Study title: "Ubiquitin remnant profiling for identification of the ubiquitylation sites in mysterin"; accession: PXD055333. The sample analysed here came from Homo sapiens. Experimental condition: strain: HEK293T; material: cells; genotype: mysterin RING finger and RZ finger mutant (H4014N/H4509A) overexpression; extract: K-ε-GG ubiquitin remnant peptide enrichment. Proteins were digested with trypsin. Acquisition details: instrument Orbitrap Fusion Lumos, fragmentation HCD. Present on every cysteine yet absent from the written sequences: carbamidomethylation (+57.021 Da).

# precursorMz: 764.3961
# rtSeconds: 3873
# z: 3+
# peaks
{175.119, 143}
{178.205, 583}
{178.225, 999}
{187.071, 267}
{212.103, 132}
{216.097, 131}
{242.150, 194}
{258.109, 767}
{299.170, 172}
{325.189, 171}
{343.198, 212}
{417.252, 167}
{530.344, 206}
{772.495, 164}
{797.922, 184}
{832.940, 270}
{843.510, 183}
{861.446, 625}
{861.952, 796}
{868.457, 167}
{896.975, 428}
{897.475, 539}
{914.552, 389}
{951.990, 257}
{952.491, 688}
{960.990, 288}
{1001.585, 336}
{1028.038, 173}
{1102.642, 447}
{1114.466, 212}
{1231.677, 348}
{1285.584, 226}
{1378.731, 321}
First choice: none found
Measured neutral mass: 2290.166 Da